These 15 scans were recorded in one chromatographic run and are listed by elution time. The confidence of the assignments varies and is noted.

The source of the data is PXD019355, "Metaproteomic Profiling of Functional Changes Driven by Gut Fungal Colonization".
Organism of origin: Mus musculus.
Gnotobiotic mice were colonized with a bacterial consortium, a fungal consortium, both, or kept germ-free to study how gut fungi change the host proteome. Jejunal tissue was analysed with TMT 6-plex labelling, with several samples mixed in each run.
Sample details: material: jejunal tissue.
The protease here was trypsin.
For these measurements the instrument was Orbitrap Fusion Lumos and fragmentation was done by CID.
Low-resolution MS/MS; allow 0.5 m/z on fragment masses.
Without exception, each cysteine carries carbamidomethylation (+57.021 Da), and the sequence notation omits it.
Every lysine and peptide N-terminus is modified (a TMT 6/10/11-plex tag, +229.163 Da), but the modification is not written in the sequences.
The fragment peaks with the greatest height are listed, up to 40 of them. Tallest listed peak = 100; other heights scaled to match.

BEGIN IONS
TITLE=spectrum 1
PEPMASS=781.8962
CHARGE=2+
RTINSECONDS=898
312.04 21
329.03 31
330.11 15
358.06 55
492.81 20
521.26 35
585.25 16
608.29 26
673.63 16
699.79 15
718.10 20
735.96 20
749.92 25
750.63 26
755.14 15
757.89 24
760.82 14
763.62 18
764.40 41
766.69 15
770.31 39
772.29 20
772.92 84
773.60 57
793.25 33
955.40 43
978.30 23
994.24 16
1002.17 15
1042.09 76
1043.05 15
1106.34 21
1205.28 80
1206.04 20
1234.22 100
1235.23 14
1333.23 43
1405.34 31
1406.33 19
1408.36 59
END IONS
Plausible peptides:
1. QYSGQGQQQPGR - very high
Peaks accounted for: {"1234.22": "b9", "772.92": "parent-H2O^2", "1205.28": "y11", "1042.09": "y10", "773.60": "parent-NH3^2", "358.06": "b1", "955.40": "y9", "770.31": "y7", "521.26": "b2", "793.25": "b5", "329.03": "y3", "608.29": "b3", "978.30": "b7", "1106.34": "b8", "312.04": "y3-NH3", "585.25": "y5", "1043.05": "y10 M+1", "1235.23": "b9 M+1"}

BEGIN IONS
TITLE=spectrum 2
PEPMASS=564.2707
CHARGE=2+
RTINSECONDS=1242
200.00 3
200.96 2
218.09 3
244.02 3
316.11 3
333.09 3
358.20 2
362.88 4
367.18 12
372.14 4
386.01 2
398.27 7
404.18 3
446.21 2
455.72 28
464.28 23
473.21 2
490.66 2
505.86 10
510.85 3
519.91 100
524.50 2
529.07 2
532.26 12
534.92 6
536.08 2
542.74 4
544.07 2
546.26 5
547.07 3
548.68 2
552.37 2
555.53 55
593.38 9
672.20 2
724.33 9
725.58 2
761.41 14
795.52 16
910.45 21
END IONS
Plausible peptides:
1. HPEMADQA - very high
Peaks accounted for: {"519.91": "b7^2", "555.53": "parent-H2O^2", "455.72": "b6^2", "464.28": "b2", "910.45": "b6", "795.52": "b5", "761.41": "y7", "367.18": "b1", "724.33": "b4", "593.38": "b3", "218.09": "y2", "200.00": "y2-H2O", "333.09": "y3", "316.11": "y3-NH3", "404.18": "y4", "446.21": "b2-H2O"}

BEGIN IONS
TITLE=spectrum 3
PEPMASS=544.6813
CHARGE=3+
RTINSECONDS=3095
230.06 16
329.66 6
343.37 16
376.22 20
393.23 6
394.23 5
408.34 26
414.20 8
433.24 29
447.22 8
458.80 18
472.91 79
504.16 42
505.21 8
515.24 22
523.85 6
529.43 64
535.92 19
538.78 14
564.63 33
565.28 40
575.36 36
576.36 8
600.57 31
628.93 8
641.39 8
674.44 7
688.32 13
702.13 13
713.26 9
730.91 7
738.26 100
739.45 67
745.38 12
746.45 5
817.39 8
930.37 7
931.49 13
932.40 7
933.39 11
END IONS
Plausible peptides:
1. KVEEIAAGK - very high
Peaks accounted for: {"472.91": "b4^2", "529.43": "b5^2", "504.16": "y3", "565.28": "b6^2", "575.36": "y4", "600.57": "b7^2", "433.24": "y2", "408.34": "b3^2", "376.22": "y1", "538.78": "parent-H2O^3", "688.32": "y5", "817.39": "y6", "505.21": "y3 M+1", "628.93": "b8^2", "576.36": "y4 M+1"}

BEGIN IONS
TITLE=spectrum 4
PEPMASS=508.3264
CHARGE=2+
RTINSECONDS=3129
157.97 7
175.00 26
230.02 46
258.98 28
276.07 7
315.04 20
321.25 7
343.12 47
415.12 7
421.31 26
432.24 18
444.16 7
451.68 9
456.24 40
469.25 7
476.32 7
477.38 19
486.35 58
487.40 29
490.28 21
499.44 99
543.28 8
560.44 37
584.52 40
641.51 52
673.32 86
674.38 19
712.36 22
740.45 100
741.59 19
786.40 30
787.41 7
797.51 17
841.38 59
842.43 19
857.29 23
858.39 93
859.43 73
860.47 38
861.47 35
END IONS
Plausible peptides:
1. LIQGVTR - very high
Peaks accounted for: {"740.45": "b5", "499.44": "parent-H2O^2", "673.32": "y6", "841.38": "b6", "641.51": "b4", "343.12": "b1", "584.52": "b3", "456.24": "b2", "560.44": "y5", "258.98": "y2-NH3", "175.00": "y1", "712.36": "a5", "315.04": "a1", "741.59": "b5 M+1", "674.38": "y6 M+1", "842.43": "b6 M+1", "432.24": "y4", "543.28": "y5-NH3", "276.07": "y2", "157.97": "y1-NH3", "415.12": "y4-NH3"}

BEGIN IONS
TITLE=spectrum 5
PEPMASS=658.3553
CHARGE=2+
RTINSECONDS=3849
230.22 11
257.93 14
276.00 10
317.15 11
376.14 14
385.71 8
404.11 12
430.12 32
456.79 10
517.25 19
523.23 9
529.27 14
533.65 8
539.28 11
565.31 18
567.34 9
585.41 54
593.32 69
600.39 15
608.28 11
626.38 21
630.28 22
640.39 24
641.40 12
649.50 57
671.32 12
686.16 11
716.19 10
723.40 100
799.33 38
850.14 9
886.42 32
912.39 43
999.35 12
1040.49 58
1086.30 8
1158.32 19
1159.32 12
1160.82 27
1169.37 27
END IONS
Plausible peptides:
1. ELQAQLQEQ - low
2. ELQAQIQEQ - low
Peaks accounted for, taking the likeliest candidate: {"1040.49": "b7", "649.50": "parent-H2O^2", "912.39": "b6", "799.33": "b5", "1169.37": "b8", "517.25": "y4", "600.39": "b3", "257.93": "y2-H2O", "404.11": "y3", "671.32": "b4", "276.00": "y2", "716.19": "y6"}

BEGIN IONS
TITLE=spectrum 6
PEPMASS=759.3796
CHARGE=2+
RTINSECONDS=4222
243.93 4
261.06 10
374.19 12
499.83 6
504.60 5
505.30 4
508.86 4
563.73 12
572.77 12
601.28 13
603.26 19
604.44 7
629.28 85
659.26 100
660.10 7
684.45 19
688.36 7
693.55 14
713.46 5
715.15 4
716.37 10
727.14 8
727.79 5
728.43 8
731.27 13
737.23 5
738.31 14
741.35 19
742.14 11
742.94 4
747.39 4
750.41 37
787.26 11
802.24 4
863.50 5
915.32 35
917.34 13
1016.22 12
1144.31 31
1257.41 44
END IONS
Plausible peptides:
1. NWADAQTQIQN - very high
Peaks accounted for: {"1257.41": "b9", "750.41": "parent-H2O^2", "915.32": "b6", "1144.31": "b8", "603.26": "y5", "731.27": "y6", "601.28": "b3", "917.34": "y8", "374.19": "y3", "787.26": "b5", "261.06": "y2", "716.37": "b4", "688.36": "a4", "604.44": "y5 M+1", "802.24": "y7", "243.93": "y2-NH3"}

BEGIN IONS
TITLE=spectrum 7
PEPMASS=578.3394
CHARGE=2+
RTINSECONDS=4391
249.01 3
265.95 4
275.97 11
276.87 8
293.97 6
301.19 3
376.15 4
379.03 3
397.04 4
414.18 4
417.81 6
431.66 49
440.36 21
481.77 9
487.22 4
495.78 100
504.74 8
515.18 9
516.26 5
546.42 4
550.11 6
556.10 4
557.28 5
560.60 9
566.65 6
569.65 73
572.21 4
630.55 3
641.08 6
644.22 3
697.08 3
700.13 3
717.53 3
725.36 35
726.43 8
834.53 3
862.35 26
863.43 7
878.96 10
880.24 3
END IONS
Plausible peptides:
1. AITPLHQF - high
Peaks accounted for: {"495.78": "b7^2", "569.65": "parent-H2O^2", "431.66": "b6^2", "725.36": "b5", "862.35": "b6", "275.97": "y2-H2O", "515.18": "b3", "726.43": "b5 M+1", "863.43": "b6 M+1", "293.97": "y2", "487.22": "a3", "414.18": "b2", "301.19": "b1"}

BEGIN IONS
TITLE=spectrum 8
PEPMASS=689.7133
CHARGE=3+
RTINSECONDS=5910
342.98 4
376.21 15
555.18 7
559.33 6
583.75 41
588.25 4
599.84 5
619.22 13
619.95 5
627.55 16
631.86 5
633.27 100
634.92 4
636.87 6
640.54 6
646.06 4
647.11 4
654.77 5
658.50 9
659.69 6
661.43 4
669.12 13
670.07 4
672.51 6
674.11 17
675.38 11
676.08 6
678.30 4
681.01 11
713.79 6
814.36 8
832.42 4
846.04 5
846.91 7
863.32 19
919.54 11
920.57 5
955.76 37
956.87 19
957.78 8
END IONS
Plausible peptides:
1. LWCTCFRPELVK - high
Peaks accounted for: {"863.32": "y11^2", "627.55": "b7^2", "376.21": "y1", "681.01": "y9-H2O^2", "814.36": "y5", "559.33": "y7^2", "676.08": "b8^2", "661.43": "a3"}

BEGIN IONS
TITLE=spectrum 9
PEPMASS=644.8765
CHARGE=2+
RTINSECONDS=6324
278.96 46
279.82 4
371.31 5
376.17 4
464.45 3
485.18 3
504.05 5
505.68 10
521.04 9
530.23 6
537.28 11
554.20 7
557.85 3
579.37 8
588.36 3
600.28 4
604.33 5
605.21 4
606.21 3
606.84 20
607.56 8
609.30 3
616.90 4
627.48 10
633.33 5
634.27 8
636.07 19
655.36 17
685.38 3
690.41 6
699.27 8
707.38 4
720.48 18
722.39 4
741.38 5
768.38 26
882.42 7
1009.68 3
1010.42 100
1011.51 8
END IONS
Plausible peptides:
1. AIAGIINQPY - very high
Peaks accounted for: {"1010.42": "b8", "278.96": "y2", "768.38": "b6", "636.07": "parent-H2O^2", "655.36": "b5", "521.04": "y4", "634.27": "y5", "1011.51": "b8 M+1", "882.42": "b7", "504.05": "y4-NH3", "485.18": "b3"}

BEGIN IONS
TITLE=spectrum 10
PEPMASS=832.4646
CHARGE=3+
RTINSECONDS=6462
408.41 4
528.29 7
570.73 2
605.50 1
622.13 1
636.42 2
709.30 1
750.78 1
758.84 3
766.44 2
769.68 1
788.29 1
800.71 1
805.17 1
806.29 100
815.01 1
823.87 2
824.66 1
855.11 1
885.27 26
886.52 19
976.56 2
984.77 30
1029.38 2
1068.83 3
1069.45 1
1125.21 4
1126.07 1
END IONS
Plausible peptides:
1. VPVNWSQVNKPPYPALGGN - high
Peaks accounted for: {"806.29": "b10^2", "984.77": "b13^2", "885.27": "y9", "528.29": "y6", "1125.21": "b16^2", "1068.83": "b15^2"}

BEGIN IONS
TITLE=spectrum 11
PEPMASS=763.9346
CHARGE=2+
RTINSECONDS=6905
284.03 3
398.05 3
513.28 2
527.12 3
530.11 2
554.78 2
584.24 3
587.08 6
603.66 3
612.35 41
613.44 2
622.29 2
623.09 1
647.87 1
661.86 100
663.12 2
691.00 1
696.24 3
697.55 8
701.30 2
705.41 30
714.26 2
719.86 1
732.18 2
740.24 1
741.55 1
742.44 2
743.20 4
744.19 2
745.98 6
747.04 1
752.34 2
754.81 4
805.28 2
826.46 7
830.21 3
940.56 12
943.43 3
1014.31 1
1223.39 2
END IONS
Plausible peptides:
1. AIVAIENPADVSV - high
Peaks accounted for: {"940.56": "b7", "697.55": "b5", "826.46": "b6", "587.08": "y6", "754.81": "parent-H2O^2", "943.43": "y9", "584.24": "b4", "830.21": "y8", "701.30": "y7", "513.28": "b3"}

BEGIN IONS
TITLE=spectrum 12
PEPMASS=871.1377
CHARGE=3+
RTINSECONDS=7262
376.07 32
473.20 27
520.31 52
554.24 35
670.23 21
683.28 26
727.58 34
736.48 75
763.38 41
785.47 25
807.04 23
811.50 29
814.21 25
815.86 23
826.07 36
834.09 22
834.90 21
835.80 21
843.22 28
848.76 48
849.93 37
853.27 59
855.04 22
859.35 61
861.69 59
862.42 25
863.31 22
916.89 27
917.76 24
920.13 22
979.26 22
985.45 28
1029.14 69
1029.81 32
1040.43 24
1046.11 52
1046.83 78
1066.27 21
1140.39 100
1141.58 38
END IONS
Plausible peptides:
1. VIDINDQIPIFETSNYGSK - moderate
Peaks accounted for: {"1140.39": "b8", "1046.83": "b16^2", "736.48": "y11^2", "520.31": "y3", "1141.58": "b8 M+1", "376.07": "y1", "985.45": "y7", "683.28": "y4", "814.21": "b12^2", "670.23": "b4"}

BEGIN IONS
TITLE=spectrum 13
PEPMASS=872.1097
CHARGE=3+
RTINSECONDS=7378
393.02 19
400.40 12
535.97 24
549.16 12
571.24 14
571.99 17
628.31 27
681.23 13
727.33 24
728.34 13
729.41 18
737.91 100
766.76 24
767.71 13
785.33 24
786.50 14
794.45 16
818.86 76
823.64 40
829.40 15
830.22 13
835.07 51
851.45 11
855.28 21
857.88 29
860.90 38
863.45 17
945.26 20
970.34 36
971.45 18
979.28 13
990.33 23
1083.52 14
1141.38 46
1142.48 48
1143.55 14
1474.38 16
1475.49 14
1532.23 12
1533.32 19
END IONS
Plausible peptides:
1. NVNVEVDAAPGLNLGEIMNEMR - low
Peaks accounted for: {"818.86": "b14^2", "1141.38": "b9", "628.31": "a4", "535.97": "b8^2", "785.33": "b5", "786.50": "b5 M+1", "979.28": "y8", "549.16": "y4"}

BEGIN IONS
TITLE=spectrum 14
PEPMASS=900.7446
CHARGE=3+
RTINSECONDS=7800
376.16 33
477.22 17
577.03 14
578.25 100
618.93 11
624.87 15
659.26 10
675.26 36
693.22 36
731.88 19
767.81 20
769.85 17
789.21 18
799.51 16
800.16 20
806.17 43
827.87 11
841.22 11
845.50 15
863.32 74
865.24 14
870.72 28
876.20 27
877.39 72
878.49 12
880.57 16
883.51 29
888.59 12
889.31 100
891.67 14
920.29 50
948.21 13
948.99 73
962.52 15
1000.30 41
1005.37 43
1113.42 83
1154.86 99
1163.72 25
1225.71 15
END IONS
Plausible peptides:
1. NPTDEYLEGMMNEAPGPINFTM - low
Peaks accounted for: {"877.39": "b13^2", "876.20": "y8", "1225.71": "b20^2"}

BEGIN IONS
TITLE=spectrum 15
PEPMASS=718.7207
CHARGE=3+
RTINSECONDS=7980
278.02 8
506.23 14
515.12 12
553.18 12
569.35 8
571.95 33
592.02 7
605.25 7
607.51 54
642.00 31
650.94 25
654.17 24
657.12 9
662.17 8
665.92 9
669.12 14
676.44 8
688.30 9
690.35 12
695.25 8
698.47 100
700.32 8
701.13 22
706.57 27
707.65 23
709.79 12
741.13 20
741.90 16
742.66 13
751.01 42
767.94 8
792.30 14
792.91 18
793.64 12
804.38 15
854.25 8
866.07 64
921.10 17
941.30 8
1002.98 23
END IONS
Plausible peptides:
1. APDVQTVAGEVM[Oxidation]GPQRPR picked at isotope +1 - very low
2. APDVQTVAGEVMGP[Oxidation]QRPR picked at isotope +1 - very low
Peaks accounted for, taking the likeliest candidate: {"698.47": "y13-H2O^2", "607.51": "y11^2", "751.01": "b13^2", "571.95": "y10^2", "657.12": "y12^2", "854.25": "b15-H2O^2"}